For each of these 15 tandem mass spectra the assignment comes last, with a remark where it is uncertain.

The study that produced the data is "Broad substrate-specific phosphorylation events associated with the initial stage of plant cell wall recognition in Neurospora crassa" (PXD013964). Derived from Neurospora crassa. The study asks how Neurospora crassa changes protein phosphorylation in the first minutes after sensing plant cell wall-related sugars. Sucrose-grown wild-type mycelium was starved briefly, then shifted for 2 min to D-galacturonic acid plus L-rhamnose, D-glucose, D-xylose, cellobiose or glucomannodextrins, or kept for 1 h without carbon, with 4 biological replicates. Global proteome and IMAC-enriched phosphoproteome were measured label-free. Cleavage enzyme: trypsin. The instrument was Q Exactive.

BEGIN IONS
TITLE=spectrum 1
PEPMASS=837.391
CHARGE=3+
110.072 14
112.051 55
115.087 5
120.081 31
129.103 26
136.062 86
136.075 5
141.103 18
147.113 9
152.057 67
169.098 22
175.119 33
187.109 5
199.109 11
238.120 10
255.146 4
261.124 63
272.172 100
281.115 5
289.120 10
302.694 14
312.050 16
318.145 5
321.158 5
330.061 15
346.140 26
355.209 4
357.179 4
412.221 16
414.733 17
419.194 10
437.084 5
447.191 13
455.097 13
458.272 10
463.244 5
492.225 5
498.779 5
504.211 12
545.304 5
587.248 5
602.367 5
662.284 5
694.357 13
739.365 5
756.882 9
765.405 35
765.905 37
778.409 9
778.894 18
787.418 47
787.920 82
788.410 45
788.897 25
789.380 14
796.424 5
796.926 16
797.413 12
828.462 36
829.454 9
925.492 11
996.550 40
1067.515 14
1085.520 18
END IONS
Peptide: KAET(+79.97)PSPVSTPAST(+79.97)PAPEAAAGGKK
Conf.: outside chance
Also possible: KAET(+79.97)PSPVST(+79.97)PASTPAPEAAAGGKK [outside chance]; KAET(+79.97)PS(+79.97)PVSTPASTPAPEAAAGGKK [outside chance]
Precursor neutral mass: 2509.151 Da
Ions assigned, assuming the first: {"y1-H2O": 129.103, "y1": 147.113, "b4-H3PO4": 412.221, "y9++": 414.733, "y11++": 498.779, "y7": 602.367, "y9": 828.462, "y11": 996.550}

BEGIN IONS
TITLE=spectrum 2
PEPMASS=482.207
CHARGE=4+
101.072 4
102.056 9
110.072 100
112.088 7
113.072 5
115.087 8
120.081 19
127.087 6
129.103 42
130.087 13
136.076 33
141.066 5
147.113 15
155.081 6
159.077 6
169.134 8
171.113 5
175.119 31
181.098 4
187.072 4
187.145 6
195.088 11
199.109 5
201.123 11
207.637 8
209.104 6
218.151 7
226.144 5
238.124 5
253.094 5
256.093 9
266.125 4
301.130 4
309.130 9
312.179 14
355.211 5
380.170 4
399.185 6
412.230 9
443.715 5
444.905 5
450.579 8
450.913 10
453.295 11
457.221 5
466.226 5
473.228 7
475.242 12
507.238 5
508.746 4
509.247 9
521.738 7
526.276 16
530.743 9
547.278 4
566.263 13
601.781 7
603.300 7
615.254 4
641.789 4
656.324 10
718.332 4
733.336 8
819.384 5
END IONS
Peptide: ARVS(+79.97)MEYHGPDGAYHR
Conf.: secure
From protein: C2H2 transcription factor (NCU05064, Q7RXC0) | Precursor neutral mass: 1924.799 Da
Ions assigned: {"imm E": 102.056, "imm H": 110.072, "imm R-NH3": 112.088, "imm Y": 136.076, "y1": 175.119, "y3++": 238.124, "y2": 312.179, "y7-H2O++": 399.185, "y3": 475.242, "b9-H3PO4++": 507.238, "y5": 603.300, "b12-H3PO4++": 641.789, "b6-H3PO4": 656.324, "y6": 718.332, "b7-H3PO4": 819.384}

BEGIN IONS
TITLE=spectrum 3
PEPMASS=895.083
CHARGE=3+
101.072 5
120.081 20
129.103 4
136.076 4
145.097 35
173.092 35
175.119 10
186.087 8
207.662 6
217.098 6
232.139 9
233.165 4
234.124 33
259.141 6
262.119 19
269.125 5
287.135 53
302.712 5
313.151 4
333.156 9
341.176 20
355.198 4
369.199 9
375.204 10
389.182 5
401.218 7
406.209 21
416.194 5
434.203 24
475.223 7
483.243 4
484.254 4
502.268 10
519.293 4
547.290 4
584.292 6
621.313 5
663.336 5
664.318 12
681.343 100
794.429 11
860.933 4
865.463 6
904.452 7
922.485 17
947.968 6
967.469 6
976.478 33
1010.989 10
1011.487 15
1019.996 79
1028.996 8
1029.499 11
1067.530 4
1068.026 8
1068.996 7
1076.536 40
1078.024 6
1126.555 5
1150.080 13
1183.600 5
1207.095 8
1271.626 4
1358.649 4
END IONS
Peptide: TANFLSGSSRPQSS(+79.97)GGFGAIPTNHGR
Conf.: uncertain
Also possible: TANFLSGSSRPQS(+79.97)SGGFGAIPTNHGR [outside chance]; TANFLSGSS(+79.97)RPQSSGGFGAIPTNHGR [outside chance]
From protein: non-specific serine/threonine protein kinase (stk-50, Q7RVX6) | Precursor neutral mass: 2682.227 Da
Ions assigned, assuming the first: {"imm Q": 101.072, "imm F": 120.081, "a2": 145.097, "b2": 173.092, "y1": 175.119, "internal-AN": 186.087, "y2": 232.139, "internal-NF-CO": 234.124, "a3": 259.141, "internal-NF": 262.119, "b3-H2O": 269.125, "b3": 287.135, "internal-PQS": 313.151, "internal-ANF": 333.156, "y6++": 341.176, "y3": 369.199, "internal-NFL": 375.204, "a4": 406.209, "b4-H2O": 416.194, "b4": 434.203, "y4": 483.243, "a5": 519.293, "b5": 547.290, "y5": 584.292, "y6-H2O": 663.336, "y6-NH3": 664.318, "y6": 681.343, "y7": 794.429, "y17-H3PO4++": 860.933, "y8": 865.463, "y18-H3PO4++": 904.452, "y9": 922.485, "y19-H3PO4++": 947.968, "y20-H3PO4++": 976.478, "y21-H3PO4++": 1019.996, "y22-H3PO4++": 1076.536, "y23-H3PO4++": 1150.080, "y12": 1183.600, "y24-H3PO4++": 1207.095}

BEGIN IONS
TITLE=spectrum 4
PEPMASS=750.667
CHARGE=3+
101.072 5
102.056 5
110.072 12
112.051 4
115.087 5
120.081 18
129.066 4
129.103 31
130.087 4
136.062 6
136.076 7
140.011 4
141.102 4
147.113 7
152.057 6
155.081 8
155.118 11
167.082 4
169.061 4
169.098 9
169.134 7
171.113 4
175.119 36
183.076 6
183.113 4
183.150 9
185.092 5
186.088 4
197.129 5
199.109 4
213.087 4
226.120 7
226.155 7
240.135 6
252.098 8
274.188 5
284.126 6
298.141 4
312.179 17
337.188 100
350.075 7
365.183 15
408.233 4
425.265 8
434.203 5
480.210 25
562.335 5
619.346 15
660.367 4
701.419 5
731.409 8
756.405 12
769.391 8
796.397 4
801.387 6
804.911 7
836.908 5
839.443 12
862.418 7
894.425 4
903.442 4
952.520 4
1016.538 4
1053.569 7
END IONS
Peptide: (-17.03)-QAS(+79.97)LDAGGNQQTIM(+15.99)HGHIHR
Conf.: secure
From protein: Cystathionine gamma-synthase (met-7, P38675) | Precursor neutral mass: 2248.979 Da
Ions assigned: {"imm Q": 101.072, "imm H": 110.072, "a2": 155.081, "y1": 175.119, "b2": 183.076, "internal-AGG": 186.088, "b3-H3PO4": 252.098, "y2": 312.179, "b3": 350.075, "b4-H3PO4": 365.183, "y3-NH3": 408.233, "y3": 425.265, "b5-H3PO4": 480.210, "y5": 619.346, "y6": 756.405, "y14-CH4SO++": 769.391, "y14++": 801.387, "y15-CH4SO++": 804.911, "y15++": 836.908, "y7-CH4SO": 839.443, "y16++": 894.425, "y7": 903.442, "y8-CH4SO": 952.520, "y8": 1016.538, "y9-CH4SO": 1053.569}

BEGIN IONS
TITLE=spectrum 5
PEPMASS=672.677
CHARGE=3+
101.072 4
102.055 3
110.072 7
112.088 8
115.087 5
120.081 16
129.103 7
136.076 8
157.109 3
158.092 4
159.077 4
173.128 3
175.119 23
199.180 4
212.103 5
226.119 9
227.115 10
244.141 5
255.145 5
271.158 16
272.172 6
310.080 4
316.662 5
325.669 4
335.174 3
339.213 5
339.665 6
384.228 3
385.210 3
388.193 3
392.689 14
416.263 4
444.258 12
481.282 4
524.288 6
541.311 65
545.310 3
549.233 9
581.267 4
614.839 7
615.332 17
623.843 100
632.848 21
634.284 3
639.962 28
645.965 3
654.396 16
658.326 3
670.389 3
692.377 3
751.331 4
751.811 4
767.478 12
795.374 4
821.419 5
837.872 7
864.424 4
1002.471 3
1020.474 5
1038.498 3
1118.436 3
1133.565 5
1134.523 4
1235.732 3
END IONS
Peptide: S(+79.97)AAISSHDLSSIIIPPTAR
Conf.: uncertain
Also possible: SAAIS(+79.97)SHDLSSIIIPPTAR [outside chance]; SAAISS(+79.97)HDLSSIIIPPTAR [outside chance]; SAAISSHDLS(+79.97)SIIIPPTAR [outside chance]
From protein: Cell wall proline rich protein (NCU02637, Q7SDA9) | Precursor neutral mass: 2015.009 Da
Ions assigned, assuming the first: {"imm H": 110.072, "imm R-NH3": 112.088, "y1-H2O": 157.109, "y1-NH3": 158.092, "y1": 175.119, "b3-H3PO4": 212.103, "y5++": 271.158, "b3": 310.080, "y4": 444.258, "y5-NH3": 524.288, "y5": 541.311, "y6": 654.396, "b8-H3PO4": 751.331, "y7": 767.478, "b9-H3PO4": 864.424, "b11-H3PO4": 1038.498}

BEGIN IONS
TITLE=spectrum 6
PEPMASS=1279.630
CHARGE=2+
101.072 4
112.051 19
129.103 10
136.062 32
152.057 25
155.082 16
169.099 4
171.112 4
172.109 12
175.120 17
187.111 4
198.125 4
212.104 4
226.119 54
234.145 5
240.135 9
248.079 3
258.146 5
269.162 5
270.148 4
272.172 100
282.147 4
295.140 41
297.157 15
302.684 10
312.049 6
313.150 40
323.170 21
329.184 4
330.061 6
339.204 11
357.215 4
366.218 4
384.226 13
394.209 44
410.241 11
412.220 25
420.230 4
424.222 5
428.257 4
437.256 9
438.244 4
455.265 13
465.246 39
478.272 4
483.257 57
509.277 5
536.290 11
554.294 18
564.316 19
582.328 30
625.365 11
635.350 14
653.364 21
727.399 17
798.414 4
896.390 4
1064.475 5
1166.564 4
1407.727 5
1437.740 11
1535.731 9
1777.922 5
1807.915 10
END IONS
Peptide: PGASVAVAPTTAPATTTPAPTSAST(+79.97)PR
Conf.: favoured
Also possible: PGASVAVAPTTAPATTTPAPTS(+79.97)ASTPR [outside chance]; PGASVAVAPTTAPATTTPAPTSAS(+79.97)TPR [outside chance]
From protein: C2H2 finger domain-containing protein (NCU06503, U9W2T4) | Precursor neutral mass: 2557.245 Da
Ions assigned, assuming the first: {"b2": 155.082, "internal-AP": 169.099, "internal-VA": 171.112, "y1": 175.120, "a3": 198.125, "b3": 226.119, "internal-APA": 240.135, "internal-ASV": 258.146, "internal-APT": 270.148, "y2": 272.172, "b4-H2O": 295.140, "b4": 313.150, "internal-ASVA": 329.184, "internal-AVAP": 339.204, "internal-SVAV": 357.215, "a5": 384.226, "b5-H2O": 394.209, "b5": 412.220, "a6": 455.265, "b6-H2O": 465.246, "b6": 483.257, "b7-H2O": 564.316, "b7": 582.328, "a8": 625.365, "b8-H2O": 635.350, "b8": 653.364, "y8-H3PO4": 798.414, "y8": 896.390, "y10": 1064.475, "y15-H3PO4": 1437.740, "y19-H3PO4": 1807.915}

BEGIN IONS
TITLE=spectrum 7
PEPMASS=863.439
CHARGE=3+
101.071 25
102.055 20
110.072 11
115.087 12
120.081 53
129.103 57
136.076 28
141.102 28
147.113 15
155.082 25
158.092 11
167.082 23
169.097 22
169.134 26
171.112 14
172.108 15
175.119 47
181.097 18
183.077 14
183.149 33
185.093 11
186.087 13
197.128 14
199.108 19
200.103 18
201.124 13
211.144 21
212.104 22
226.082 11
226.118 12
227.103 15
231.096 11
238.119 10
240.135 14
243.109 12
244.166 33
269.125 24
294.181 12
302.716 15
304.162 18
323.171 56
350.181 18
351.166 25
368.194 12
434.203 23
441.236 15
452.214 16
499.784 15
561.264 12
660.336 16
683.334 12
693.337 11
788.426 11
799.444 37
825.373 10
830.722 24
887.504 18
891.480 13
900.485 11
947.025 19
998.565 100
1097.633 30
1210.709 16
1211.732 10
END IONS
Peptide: QAS(+79.97)VTEPTLENQIVPLKVQEER
Conf.: probable
Also possible: QASVT(+79.97)EPTLENQIVPLKVQEER [outside chance]
From protein: C2H2-type domain-containing protein (NCU02994, Q1K941) | Precursor neutral mass: 2587.295 Da
Ions assigned, assuming the first: {"a1": 101.071, "imm E": 102.055, "y1-NH3": 158.092, "a2": 172.108, "y1": 175.119, "b2-NH3": 183.077, "b2": 200.103, "b3-H3PO4": 269.125, "y2": 304.162, "b4-H3PO4": 368.194, "internal-EPTL": 441.236, "y8++": 499.784, "y4": 561.264, "y5": 660.336, "internal-PTLENQ": 683.334, "y6": 788.426, "y16++": 947.025, "y8": 998.565, "y9": 1097.633, "y10": 1210.709}

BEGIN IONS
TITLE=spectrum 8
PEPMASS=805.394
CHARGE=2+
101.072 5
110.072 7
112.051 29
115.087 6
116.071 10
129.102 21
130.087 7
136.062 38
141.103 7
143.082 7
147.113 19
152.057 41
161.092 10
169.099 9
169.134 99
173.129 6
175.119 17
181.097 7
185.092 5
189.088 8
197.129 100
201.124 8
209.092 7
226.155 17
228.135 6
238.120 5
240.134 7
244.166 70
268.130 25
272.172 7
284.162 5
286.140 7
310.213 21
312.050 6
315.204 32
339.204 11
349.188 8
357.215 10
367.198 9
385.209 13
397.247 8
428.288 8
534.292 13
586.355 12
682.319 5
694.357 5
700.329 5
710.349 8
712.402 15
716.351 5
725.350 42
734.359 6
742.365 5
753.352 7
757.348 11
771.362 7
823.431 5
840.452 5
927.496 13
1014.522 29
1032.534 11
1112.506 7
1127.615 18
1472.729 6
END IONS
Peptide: STPVISSQGS(+79.97)GTIAPK
Conf.: probable
From protein: UBA/TS-N domain-containing protein (NCU03622, Q1K7R1) | Precursor neutral mass: 1608.773 Da
Ions assigned: {"imm Q": 101.072, "y1-H2O": 129.102, "y1-NH3": 130.087, "y1": 147.113, "a2": 161.092, "b2": 189.088, "y2-H2O": 226.155, "y2": 244.166, "b3-H2O": 268.130, "b3": 286.140, "internal-PVI": 310.213, "y3": 315.204, "a4": 357.215, "b4-H2O": 367.198, "b4": 385.209, "internal-PVIS": 397.247, "y4": 428.288, "y6": 586.355, "y8-H3PO4": 712.402, "y7": 753.352, "y9-H3PO4": 840.452, "y10-H3PO4": 927.496, "y11-H3PO4": 1014.522, "y11": 1112.506, "y12-H3PO4": 1127.615}

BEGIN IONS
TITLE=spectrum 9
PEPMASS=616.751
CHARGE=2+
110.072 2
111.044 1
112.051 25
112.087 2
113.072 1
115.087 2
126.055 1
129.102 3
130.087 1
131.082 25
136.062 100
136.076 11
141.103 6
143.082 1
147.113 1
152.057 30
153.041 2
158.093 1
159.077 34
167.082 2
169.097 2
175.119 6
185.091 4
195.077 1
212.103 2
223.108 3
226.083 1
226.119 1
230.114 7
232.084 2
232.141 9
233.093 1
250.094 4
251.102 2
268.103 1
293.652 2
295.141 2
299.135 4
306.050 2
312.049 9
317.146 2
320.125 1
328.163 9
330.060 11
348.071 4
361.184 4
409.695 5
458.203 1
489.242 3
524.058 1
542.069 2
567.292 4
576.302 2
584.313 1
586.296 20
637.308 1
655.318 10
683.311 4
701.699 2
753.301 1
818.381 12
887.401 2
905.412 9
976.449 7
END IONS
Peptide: SAASYS(+79.97)PQEGR
Conf.: secure
From protein: Uncharacterized protein (NCU01277, Q7S7B5) | Precursor neutral mass: 1231.487 Da
Ions assigned: {"imm R-NH3": 112.087, "internal-AA-CO": 115.087, "a2": 131.082, "imm Y": 136.076, "internal-AA": 143.082, "y1-NH3": 158.093, "b2": 159.077, "y1": 175.119, "b3-H2O": 212.103, "internal-SY-CO": 223.108, "internal-PQ": 226.119, "b3": 230.114, "y2": 232.141, "internal-SY-H2O": 233.093, "internal-SY": 251.102, "y5++": 293.652, "b4-H2O": 299.135, "b4": 317.146, "y6-H3PO4++": 328.163, "y3": 361.184, "y7-H3PO4++": 409.695, "y4": 489.242, "y5": 586.296, "y6-H3PO4": 655.318, "y6": 753.301, "y7-H3PO4": 818.381, "y8-H3PO4": 905.412, "y9-H3PO4": 976.449}

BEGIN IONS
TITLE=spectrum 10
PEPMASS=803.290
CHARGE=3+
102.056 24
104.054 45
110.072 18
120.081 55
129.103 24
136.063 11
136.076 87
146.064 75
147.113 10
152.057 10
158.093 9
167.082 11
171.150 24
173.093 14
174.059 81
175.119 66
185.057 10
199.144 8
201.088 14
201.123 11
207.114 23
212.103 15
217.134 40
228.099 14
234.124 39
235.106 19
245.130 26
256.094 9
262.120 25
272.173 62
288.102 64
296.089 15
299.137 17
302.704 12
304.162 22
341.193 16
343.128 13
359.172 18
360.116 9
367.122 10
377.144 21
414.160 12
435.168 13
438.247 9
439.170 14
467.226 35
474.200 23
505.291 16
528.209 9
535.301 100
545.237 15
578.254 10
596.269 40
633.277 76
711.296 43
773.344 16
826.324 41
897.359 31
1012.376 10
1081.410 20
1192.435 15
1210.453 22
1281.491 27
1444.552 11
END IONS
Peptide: (+42.01)-MNFDSGTAYAES(+79.97)DADDEYER
Conf.: secure
From protein: Mapkkk cascade protein kinase regulator ste50 (ty-1, Q7RXY9) | Precursor neutral mass: 2406.848 Da
Ions assigned: {"imm E": 102.056, "imm M": 104.054, "imm F": 120.081, "imm Y": 136.076, "a1": 146.064, "y1-NH3": 158.093, "internal-TA": 173.093, "b1": 174.059, "y1": 175.119, "internal-AE": 201.088, "internal-AY-CO": 207.114, "internal-NF-CO": 234.124, "internal-AY": 235.106, "internal-NF": 262.120, "b2": 288.102, "y2": 304.162, "internal-NFD": 377.144, "b3": 435.168, "y3": 467.226, "y4-H2O": 578.254, "y4": 596.269, "y5": 711.296, "y6": 826.324, "y7": 897.359, "y9-H3PO4": 1081.410, "y10-H3PO4": 1210.453, "y11-H3PO4": 1281.491, "y12-H3PO4": 1444.552}

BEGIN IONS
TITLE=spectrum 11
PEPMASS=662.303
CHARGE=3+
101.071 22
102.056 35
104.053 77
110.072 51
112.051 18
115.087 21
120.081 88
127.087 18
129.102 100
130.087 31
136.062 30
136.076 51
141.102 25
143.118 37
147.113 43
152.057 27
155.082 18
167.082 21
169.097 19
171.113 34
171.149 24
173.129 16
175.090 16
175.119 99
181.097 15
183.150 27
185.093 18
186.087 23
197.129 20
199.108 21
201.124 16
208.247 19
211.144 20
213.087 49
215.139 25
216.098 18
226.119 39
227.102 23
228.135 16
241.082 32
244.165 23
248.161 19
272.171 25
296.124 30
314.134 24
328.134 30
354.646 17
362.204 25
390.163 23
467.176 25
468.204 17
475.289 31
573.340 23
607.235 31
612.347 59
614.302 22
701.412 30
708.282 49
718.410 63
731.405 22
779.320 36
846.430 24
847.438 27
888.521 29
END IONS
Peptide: (+42.01)-S(+79.97)EPESATAAMGIGSVLNTK
Conf.: uncertain
Also possible: (+42.01)-SEPES(+79.97)ATAAMGIGSVLNTK [outside chance]; (+42.01)-SEPESAT(+79.97)AAMGIGSVLNTK [outside chance]
From protein: Zinc finger protein 58 (NCU03975, Q7RU10) | Precursor neutral mass: 1983.887 Da
Ions assigned, assuming the first: {"imm E": 102.056, "imm M": 104.053, "y1-H2O": 129.102, "y1-NH3": 130.087, "y1": 147.113, "b2-H3PO4": 241.082, "y2": 248.161, "y3": 362.204, "b4-H3PO4": 467.176, "y4": 475.289, "y7": 718.410, "y9": 888.521}

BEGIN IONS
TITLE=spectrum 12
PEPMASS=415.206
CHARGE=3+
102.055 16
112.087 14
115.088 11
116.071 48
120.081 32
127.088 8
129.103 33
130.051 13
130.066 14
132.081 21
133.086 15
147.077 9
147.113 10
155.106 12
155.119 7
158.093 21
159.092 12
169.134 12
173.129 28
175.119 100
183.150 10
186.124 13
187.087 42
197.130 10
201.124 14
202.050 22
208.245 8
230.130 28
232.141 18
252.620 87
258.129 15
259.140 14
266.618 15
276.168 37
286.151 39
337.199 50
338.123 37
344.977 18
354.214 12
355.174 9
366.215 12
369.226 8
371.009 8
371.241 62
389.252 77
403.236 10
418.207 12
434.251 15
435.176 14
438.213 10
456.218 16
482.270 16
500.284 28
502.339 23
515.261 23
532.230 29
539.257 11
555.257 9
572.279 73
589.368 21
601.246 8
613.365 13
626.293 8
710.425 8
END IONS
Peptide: RES(+79.97)TTSLITR
Conf.: uncertain
Also possible: RESTT(+79.97)SLITR [outside chance]; REST(+79.97)TSLITR [outside chance]
From protein: non-specific serine/threonine protein kinase (stk-40, Q7SBQ8) | Precursor neutral mass: 1242.596 Da
Ions assigned, assuming the first: {"imm E": 102.055, "imm R-NH3": 112.087, "y1-NH3": 158.093, "y1": 175.119, "y3-H2O++": 186.124, "y2-NH3": 259.140, "y2": 276.168, "b2": 286.151, "y6-NH3++": 337.199, "b3-H3PO4": 355.174, "y3-H2O": 371.241, "y3": 389.252, "b4-H3PO4": 456.218, "y4": 502.339, "y5": 589.368}

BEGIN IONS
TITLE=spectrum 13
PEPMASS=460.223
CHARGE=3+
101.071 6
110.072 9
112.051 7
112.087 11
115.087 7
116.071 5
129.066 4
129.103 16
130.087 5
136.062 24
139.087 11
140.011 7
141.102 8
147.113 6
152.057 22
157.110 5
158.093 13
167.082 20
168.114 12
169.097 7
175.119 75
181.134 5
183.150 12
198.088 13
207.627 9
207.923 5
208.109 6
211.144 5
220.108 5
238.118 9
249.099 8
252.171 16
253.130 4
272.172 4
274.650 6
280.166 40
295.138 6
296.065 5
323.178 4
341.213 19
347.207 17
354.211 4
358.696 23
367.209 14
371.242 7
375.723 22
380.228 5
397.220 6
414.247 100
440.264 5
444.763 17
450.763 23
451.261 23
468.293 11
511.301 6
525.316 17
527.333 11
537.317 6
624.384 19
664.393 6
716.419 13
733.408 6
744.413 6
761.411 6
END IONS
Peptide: TSDRGAS(+79.97)PIPAAR
Conf.: probable
From protein: LysM domain-containing protein (NCU16785, V5IM33) | Precursor neutral mass: 1377.647 Da
Ions assigned: {"imm R-NH3": 112.087, "y1-H2O": 157.110, "y1-NH3": 158.093, "y1": 175.119, "y4++": 207.627, "internal-GAS(+79.97)": 296.065, "y7-H3PO4++": 347.207, "y4-NH3": 397.220, "y4": 414.247, "y5": 527.333, "y6": 624.384}

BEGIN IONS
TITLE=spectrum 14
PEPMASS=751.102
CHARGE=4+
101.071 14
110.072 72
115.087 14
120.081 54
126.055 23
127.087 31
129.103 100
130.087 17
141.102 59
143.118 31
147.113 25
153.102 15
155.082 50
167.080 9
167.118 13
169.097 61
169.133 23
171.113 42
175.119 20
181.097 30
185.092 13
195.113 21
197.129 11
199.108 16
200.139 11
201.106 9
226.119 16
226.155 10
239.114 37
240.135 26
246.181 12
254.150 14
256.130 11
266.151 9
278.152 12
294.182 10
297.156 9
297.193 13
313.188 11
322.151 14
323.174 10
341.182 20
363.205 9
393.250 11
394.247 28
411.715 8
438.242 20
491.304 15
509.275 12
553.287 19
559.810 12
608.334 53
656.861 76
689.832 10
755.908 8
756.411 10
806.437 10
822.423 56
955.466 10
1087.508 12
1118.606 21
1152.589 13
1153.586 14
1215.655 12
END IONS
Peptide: THT(+79.97)PVDATQAHAGQKPPPPQINSDEER
Conf.: uncertain
Precursor neutral mass: 3000.379 Da
Ions assigned: {"imm Q": 101.071, "imm H": 110.072, "y1": 175.119, "b2": 239.114, "b3-H3PO4": 322.151, "y12++": 689.832, "y9": 1087.508}

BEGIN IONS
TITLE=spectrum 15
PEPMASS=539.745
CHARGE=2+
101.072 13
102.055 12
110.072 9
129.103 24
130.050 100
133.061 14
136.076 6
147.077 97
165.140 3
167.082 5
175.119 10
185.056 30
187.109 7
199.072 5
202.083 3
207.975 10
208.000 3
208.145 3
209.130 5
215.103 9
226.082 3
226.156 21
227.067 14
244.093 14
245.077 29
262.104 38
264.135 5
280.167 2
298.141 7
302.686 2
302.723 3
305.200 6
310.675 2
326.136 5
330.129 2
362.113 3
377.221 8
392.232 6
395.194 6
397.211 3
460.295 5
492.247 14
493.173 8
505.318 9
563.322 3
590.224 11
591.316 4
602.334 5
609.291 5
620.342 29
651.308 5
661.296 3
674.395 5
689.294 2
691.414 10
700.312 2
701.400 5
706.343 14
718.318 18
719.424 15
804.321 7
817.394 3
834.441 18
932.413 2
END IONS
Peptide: KPPS(+79.97)LDVDQ
Conf.: secure
From protein: PAP2 domain-containing protein (NCU02755, Q7SCX9) | Precursor neutral mass: 1077.475 Da
Ions assigned: {"imm Q": 101.072, "y1-NH3": 130.050, "y1": 147.077, "internal-DV-CO": 187.109, "b2-H2O": 208.145, "b2-NH3": 209.130, "internal-DV": 215.103, "b2": 226.156, "y2-H2O": 244.093, "y2-NH3": 245.077, "y2": 262.104, "b3-H2O": 305.200, "b6-H3PO4++": 310.675, "internal-DVD": 330.129, "internal-PPS(+79.97)": 362.113, "b4-H3PO4": 392.232, "internal-PS(+79.97)LD": 493.173, "b5-H3PO4": 505.318, "internal-PPS(+79.97)LD": 590.224, "b6-H3PO4": 620.342, "internal-PPS(+79.97)LDV": 689.294, "b6-H2O": 700.312, "b6": 718.318, "b7": 817.394, "b8-H3PO4": 834.441, "b8": 932.413}